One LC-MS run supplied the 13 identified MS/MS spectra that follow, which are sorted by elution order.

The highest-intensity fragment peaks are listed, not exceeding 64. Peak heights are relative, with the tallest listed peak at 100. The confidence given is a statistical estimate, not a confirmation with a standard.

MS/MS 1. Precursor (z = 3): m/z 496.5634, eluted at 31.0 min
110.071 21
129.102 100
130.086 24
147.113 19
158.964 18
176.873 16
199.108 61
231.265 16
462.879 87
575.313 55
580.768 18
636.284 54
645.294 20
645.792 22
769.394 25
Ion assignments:
m/z 147.113: y1 +K
m/z 575.313: y6
m/z 769.394: y8 +GH
m/z 580.768: y11²⁺ +DEF
m/z 645.294: y12²⁺ +E
m/z 462.879: y13³⁺ +P
m/z 199.108: b2 +TP
m/z 129.102: y1-H2O
m/z 130.086: y1-NH3
m/z 636.284: y12-H2O²⁺
m/z 110.071: immonium H
m/z 645.792: y12²⁺ isotope
What it could be:
1. TPEDEFGHADGGKK, fairly high, 90%

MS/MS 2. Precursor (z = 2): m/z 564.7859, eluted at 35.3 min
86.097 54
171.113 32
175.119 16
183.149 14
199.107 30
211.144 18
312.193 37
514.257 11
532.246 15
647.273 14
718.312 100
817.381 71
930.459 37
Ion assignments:
m/z 175.119: y1 +R
m/z 532.246: y4 +QND
m/z 647.273: y5 +D
m/z 718.312: y6 +A
m/z 817.381: y7 +V
m/z 930.459: y8 +L
m/z 514.257: y9²⁺ +P
m/z 199.107: b2 +TP
m/z 312.193: b3 +L
m/z 171.113: a2
m/z 183.149: int. PL-CO
m/z 211.144: int. PL
m/z 86.097: immonium L/I
What it could be:
1. TPLVADQNDR, high, 99%

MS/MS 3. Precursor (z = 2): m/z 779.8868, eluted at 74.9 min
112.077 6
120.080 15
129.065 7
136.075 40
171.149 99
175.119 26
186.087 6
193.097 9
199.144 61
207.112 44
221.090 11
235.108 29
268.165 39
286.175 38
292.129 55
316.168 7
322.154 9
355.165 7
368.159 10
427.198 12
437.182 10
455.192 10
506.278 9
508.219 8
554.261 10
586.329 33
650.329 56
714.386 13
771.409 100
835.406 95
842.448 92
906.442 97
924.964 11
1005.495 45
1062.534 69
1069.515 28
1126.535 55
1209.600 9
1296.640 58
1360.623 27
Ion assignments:
m/z 175.119: y1 +R
m/z 322.154: y2 +M[Oxidation]
m/z 506.278: y4 +AI
m/z 650.329: y6 +GS
m/z 835.406: y8 +GQ
m/z 906.442: y9 +A
m/z 1069.515: y10 +Y
m/z 1126.535: y11 +G
m/z 1360.623: y13 +SF
m/z 199.144: b2 +VV
m/z 286.175: b3 +S
m/z 586.329: y6-CH4SO
m/z 714.386: y7-CH4SO
m/z 771.409: y8-CH4SO
m/z 842.448: y9-CH4SO
m/z 1062.534: y11-CH4SO
m/z 1209.600: y12-CH4SO
m/z 1296.640: y13-CH4SO
m/z 268.165: b3-H2O
m/z 171.149: a2
m/z 129.065: int. AG
m/z 186.087: int. GQ
m/z 193.097: int. GY-CO
m/z 207.112: int. SF-CO
m/z 221.090: int. GY
m/z 235.108: int. SF
m/z 292.129: int. SFG
m/z 368.159: int. FGY
m/z 455.192: int. SFGY
m/z 120.080: immonium F
m/z 136.075: immonium Y
What it could be:
1. VVSFGYAGQGSAIM[Oxidation]R, high, 99%

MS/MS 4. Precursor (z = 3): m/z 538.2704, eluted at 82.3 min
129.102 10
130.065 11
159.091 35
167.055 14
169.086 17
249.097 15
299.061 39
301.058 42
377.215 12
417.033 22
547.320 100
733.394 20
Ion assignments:
m/z 377.215: y3 +TTR
m/z 547.320: y5 +GL
m/z 733.394: y6 +W
m/z 249.097: b2-NH3
m/z 159.091: immonium W
What it could be:
1. QHVWQNSWGLTTR, fairly high, 90%

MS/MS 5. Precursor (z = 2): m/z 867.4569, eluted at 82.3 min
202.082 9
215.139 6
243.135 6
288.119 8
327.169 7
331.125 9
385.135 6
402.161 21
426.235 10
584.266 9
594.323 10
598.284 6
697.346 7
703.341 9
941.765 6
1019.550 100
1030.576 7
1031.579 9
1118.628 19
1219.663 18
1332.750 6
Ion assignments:
m/z 594.323: y5
m/z 1019.550: y9
m/z 1118.628: y10 +V
m/z 1219.663: y11 +T
m/z 1332.750: y12 +L
m/z 202.082: b2 +NS
m/z 331.125: b3 +E
m/z 402.161: b4 +A
m/z 385.135: b4-NH3
m/z 598.284: b6-H2O
m/z 697.346: b7-H2O
m/z 215.139: int. LT
m/z 288.119: int. SEA
m/z 426.235: int. VPTQ
m/z 703.341: int. PTQVNY
What it could be:
1. NSEALTVPTQVNYVAK, fairly high, 90%

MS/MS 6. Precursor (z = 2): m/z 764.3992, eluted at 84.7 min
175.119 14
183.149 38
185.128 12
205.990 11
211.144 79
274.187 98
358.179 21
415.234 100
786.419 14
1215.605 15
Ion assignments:
m/z 175.119: y1 +R
m/z 274.187: y2 +V
m/z 786.419: y6
m/z 1215.605: y10
m/z 185.128: b2 +LA
What it could be:
1. LAGATNDVHIFDVR, fairly high, 90%

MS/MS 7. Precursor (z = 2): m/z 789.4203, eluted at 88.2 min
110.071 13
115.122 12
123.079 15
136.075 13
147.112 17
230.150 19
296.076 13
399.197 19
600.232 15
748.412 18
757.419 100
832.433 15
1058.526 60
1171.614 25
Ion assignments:
m/z 147.112: y1 +K
m/z 832.433: b8
m/z 1058.526: b10 +PE
m/z 1171.614: b11 +L
m/z 230.150: y2-CH4SO
m/z 757.419: prec-CH4SO²⁺
What it could be:
1. RPGSIFSSPELLM[Oxidation]K, fairly high, 90%

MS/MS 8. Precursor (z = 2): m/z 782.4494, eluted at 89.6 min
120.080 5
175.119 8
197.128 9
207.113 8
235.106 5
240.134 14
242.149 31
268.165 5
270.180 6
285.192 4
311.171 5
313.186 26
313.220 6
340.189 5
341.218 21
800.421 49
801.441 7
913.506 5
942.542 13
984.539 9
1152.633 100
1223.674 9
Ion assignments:
m/z 175.119: y1 +R
m/z 800.421: y8
m/z 913.506: y9 +L
m/z 984.539: y10 +A
m/z 1152.633: y12 +PA
m/z 1223.674: y13 +A
m/z 242.149: b3 +AAV
m/z 341.218: b4 +V
m/z 313.220: a4
m/z 240.134: int. APA
m/z 268.165: int. VAP
m/z 270.180: int. AVV
m/z 311.171: int. APAA
What it could be:
1. AAVVAPAALPGTAALDR, fairly high, 90%

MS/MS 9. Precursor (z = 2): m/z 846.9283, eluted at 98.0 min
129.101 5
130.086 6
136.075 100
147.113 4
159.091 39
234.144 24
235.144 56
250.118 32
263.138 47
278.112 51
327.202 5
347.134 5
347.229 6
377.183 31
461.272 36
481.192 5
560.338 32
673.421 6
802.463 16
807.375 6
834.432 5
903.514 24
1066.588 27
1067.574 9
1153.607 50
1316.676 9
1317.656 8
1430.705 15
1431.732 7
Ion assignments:
m/z 147.113: y1 +K
m/z 234.144: y2 +S
m/z 347.229: y3 +I
m/z 461.272: y4 +N
m/z 560.338: y5 +V
m/z 673.421: y6 +I
m/z 802.463: y7 +E
m/z 903.514: y8 +T
m/z 1066.588: y9 +Y
m/z 1153.607: y10 +S
m/z 1316.676: y11 +Y
m/z 1430.705: y12 +N
m/z 263.138: b2 +VY
m/z 377.183: b3 +N
m/z 129.101: y1-H2O
m/z 130.086: y1-NH3
m/z 235.144: a2
m/z 250.118: int. YN-CO
m/z 278.112: int. YN
m/z 327.202: int. IVN
m/z 481.192: int. SYTE
m/z 136.075: immonium Y
What it could be:
1. VYNYSYTEIVNISK, high, 99%

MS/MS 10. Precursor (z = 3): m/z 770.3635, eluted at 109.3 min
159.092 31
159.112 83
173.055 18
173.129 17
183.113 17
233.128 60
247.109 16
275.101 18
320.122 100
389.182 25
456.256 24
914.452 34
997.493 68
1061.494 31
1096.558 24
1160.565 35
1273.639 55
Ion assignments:
m/z 456.256: y4
m/z 914.452: y8
m/z 1061.494: y9 +M[Oxidation]
m/z 1160.565: y10 +V
m/z 1273.639: y11 +L
m/z 173.055: b2 +DG
m/z 320.122: b3 +F
m/z 997.493: y9-CH4SO
m/z 1096.558: y10-CH4SO
m/z 247.109: int. VM[Oxidation]
What it could be:
1. DGFVM[Oxidation]GEGAGVLVM[Oxidation]ESLEHATK, fairly high, 90%

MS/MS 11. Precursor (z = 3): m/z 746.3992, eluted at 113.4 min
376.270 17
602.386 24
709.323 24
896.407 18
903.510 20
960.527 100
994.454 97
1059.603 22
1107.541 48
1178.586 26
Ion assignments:
m/z 602.386: y6
m/z 903.510: y9 +SDV
m/z 960.527: y10 +G
m/z 1059.603: y11 +V
m/z 709.323: b7
m/z 994.454: b10 +GEV
m/z 1107.541: b11 +L
m/z 1178.586: b12 +A
What it could be:
1. ANSDAHIGEVLAVGSDVTLAVAK, fairly high, 90%

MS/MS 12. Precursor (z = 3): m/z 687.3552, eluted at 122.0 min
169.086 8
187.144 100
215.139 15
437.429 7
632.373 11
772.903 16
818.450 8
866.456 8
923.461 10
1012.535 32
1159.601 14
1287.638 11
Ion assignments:
m/z 632.373: y6
m/z 818.450: y7 +W
m/z 1012.535: y9 +GH
m/z 1159.601: y10 +F
m/z 772.903: y14²⁺
m/z 923.461: y17²⁺ +DSV
m/z 215.139: b2 +TL
m/z 187.144: a2
What it could be:
1. TLDSVGSLQFGHWLATATR, fairly high, 90%

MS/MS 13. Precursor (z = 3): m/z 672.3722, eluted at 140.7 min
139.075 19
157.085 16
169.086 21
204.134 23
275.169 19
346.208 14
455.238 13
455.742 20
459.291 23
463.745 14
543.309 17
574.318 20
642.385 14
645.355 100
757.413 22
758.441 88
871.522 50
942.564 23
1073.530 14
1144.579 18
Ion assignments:
m/z 204.134: y2 +GK
m/z 275.169: y3 +A
m/z 346.208: y4 +A
m/z 459.291: y5 +I
m/z 574.318: y6 +D
m/z 645.355: y7 +A
m/z 758.441: y8 +L
m/z 871.522: y9 +L
m/z 942.564: y10 +A
m/z 543.309: b5
m/z 642.385: b6 +V
m/z 757.413: b7 +D
m/z 1073.530: b10 +STQ
m/z 1144.579: b11 +A
What it could be:
1. KVDSIVDSTQALLADIAAGK, high, 99%

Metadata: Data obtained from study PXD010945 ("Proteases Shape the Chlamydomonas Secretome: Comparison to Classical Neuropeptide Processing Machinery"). The biological material was derived from Chlamydomonas reinhardtii. The sample: material: soluble secretome of mating gametes; extract: SDS-PAGE gel slice, tryptic digest. The peptides come from proteins digested with trypsin. The instrument was Orbitrap Fusion.